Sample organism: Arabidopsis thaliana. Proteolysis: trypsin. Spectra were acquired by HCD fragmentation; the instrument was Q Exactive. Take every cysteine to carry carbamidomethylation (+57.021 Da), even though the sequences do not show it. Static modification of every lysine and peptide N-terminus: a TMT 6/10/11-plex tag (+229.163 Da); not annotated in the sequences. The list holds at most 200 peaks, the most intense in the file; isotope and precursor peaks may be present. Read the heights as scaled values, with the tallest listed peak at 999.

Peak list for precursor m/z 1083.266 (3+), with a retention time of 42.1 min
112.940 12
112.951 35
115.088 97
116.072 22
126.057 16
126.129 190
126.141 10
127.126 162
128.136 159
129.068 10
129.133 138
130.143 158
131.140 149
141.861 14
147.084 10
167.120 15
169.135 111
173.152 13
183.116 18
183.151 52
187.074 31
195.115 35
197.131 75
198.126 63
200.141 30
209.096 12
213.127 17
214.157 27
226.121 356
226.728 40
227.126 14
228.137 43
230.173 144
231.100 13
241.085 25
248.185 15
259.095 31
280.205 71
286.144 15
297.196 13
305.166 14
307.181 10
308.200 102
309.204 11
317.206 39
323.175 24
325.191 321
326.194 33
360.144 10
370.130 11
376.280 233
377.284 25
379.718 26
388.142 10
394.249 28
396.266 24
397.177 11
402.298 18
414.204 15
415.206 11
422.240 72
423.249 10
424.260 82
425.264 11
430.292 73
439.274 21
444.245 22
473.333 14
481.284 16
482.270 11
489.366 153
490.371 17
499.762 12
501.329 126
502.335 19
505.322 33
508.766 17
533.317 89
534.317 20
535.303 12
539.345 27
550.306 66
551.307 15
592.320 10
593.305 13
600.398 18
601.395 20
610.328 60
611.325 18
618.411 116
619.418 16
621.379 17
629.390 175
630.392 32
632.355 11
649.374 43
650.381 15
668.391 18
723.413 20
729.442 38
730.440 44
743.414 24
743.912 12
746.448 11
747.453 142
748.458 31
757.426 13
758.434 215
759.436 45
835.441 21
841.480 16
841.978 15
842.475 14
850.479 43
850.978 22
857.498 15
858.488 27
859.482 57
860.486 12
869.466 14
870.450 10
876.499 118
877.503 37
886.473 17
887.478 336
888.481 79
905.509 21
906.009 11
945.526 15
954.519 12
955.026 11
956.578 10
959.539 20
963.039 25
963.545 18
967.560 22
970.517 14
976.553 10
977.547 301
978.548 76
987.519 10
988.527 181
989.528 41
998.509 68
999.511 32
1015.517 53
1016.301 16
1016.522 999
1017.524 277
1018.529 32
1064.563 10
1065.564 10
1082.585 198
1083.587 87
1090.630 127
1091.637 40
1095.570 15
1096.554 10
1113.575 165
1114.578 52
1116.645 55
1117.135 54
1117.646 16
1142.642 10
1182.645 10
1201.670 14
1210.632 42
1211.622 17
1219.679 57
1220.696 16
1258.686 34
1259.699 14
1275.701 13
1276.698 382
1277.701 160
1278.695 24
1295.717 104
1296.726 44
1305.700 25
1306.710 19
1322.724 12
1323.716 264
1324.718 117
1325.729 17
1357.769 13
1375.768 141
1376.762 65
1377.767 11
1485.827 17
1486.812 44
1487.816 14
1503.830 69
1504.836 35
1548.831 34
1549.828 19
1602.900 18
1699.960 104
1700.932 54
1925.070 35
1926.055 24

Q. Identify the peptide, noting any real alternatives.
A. {"SLAQEEEPPIPQPVQVGEITEEELK": "99%"}

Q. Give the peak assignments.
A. y1 at 376.280, y2 at 489.366, y3 at 618.411, y4 at 747.453, y5 at 876.499, y6 at 977.547, y7 at 1090.630, y8 at 1219.679, y9 at 1276.698, y10 at 1375.768, y11 at 1503.830, y12 at 1602.900, y13 at 1699.960, y13++ at 850.479, y15 at 1925.070, y15++ at 963.039, b1 at 317.206, b2 at 430.292, b3 at 501.329, b4 at 629.390, b5 at 758.434, b6 at 887.478, b7 at 1016.522, b8 at 1113.575, b9 at 1210.632, b10 at 1323.716, b12 at 1548.831, y3-H2O at 600.398, y4-H2O at 729.442, y5-H2O at 858.488, y6-H2O at 959.539, y8-H2O at 1201.670, y9-H2O at 1258.686, y10-H2O at 1357.769, y11-H2O at 1485.827, y11-NH3 at 1486.812, y11-H2O++ at 743.414, y13-H2O++ at 841.480, y14-H2O++ at 905.509, y15-NH3++ at 954.519, b6-H2O at 869.466, b6-NH3 at 870.450, b7-H2O at 998.509, b8-H2O at 1095.570, b8-NH3 at 1096.554, b10-H2O at 1305.700, a2 at 402.298, a3 at 473.333, a4 at 601.395, a5 at 730.440, a6 at 859.482, a7 at 988.527, a9 at 1182.645, a10 at 1295.717, PP-CO internal at 167.120, PV-CO internal at 169.135, GE internal at 187.074, PP internal at 195.115, PV internal at 197.131, PQ-CO internal at 198.126, VQ-CO internal at 200.141, PQ internal at 226.121, VQ internal at 228.137, TE internal at 231.100, EE-H2O internal at 241.085, EE internal at 259.095, VGE internal at 286.144, PPI internal at 308.200, PQP internal at 323.175, QPV internal at 325.191, TEE internal at 360.144, EEE-H2O internal at 370.130, EEE internal at 388.142, QVGE internal at 414.204, PQPV internal at 422.240, PVQV internal at 424.260, PVQVG internal at 481.284, PPIPQ internal at 533.317, PQPVQ internal at 550.306, PVQVGE internal at 610.328, PQPVQV internal at 649.374, cleaved tag at 230.173, reporter ion at 126.129, reporter ion at 127.126, reporter ion at 128.136, reporter ion at 129.133, reporter ion at 130.143, reporter ion at 131.140, PQ internal isotope at 227.126, PPI internal isotope at 309.204, QPV internal isotope at 326.194, y1 isotope at 377.284, PQPV internal isotope at 423.249, PVQV internal isotope at 425.264, y2 isotope at 490.371, b3 isotope at 502.335, PPIPQ internal isotope at 534.317, PQPVQ internal isotope at 551.307, PVQVGE internal isotope at 611.325, y3 isotope at 619.418, b4 isotope at 630.392, PQPVQV internal isotope at 650.381, y11-H2O++ isotope at 743.912, y4 isotope at 748.458, b5 isotope at 759.436, y13-H2O++ isotope at 841.978, y13-H2O++ 2nd isotope at 842.475, y13++ isotope at 850.978, a6 isotope at 860.486, y5 isotope at 877.503, b6 isotope at 888.481, y14-H2O++ isotope at 906.009, y15-NH3++ isotope at 955.026, y15++ isotope at 963.545, y6 isotope at 978.548, a7 isotope at 989.528, b7-H2O isotope at 999.511, b7 isotope at 1017.524, b7 2nd isotope at 1018.529, y7 isotope at 1091.637, b8 isotope at 1114.578, b9 isotope at 1211.622, y8 isotope at 1220.696, y9-H2O isotope at 1259.699, y9 isotope at 1277.701, y9 2nd isotope at 1278.695, a10 isotope at 1296.726, b10-H2O isotope at 1306.710, b10 isotope at 1324.718, b10 2nd isotope at 1325.729, y10 isotope at 1376.762, y10 2nd isotope at 1377.767, y11-NH3 isotope at 1487.816, y11 isotope at 1504.836, b12 isotope at 1549.828, y15 isotope at 1926.055

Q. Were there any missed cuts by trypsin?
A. Zero.

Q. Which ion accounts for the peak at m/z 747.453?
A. The peak at m/z 747.453 comes from y4, that is, the last 4 residues (EELK), charge 1+.